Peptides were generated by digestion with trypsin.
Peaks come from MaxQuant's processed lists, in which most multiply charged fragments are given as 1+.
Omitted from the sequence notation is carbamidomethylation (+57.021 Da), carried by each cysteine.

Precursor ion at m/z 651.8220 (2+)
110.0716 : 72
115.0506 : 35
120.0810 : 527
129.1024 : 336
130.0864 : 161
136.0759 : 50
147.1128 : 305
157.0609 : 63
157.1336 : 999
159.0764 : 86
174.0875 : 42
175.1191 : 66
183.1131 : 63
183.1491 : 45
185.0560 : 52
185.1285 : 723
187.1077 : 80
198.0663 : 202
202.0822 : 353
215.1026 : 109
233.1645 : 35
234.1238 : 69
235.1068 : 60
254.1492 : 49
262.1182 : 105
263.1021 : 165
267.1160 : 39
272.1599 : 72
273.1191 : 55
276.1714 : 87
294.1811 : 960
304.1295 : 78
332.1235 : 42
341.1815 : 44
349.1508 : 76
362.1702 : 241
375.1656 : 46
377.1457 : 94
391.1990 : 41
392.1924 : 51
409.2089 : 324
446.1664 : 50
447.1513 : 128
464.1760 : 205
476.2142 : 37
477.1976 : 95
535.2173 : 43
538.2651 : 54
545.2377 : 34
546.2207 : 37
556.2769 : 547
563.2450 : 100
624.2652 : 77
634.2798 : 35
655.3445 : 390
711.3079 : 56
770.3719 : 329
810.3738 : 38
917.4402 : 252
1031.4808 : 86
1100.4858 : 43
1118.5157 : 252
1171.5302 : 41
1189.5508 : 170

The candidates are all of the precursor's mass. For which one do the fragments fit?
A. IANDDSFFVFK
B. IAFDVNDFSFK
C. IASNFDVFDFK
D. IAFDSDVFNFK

Answer: C

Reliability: very strong
Fragment assignments:
157.1336	a2
294.1811	y2
185.1285	b2
556.2769	y4
120.0810	imm F
655.3445	y5
202.0822	int SN
129.1024	y1-H2O
770.3719	y6
409.2089	y3
147.1128	y1
917.4402	y7
1118.5157	y9
362.1702	int FDV
464.1760	int SNFD
1189.5508	y10
263.1021	int FD
130.0864	y1-NH3
215.1026	int DV
262.1182	int NF
477.1976	int DVFD
377.1457	int NFD
276.1714	y2-H2O
159.0764	int AS
1031.4808	y8
187.1077	int DV-CO
349.1508	int SNF
272.1599	b3
234.1238	int NF-CO
235.1068	int FD-CO
273.1191	int ASN
538.2651	y4-H2O
254.1492	b3-H2O
174.0875	int SN-CO
391.1990	y3-H2O
476.2142	int NFDV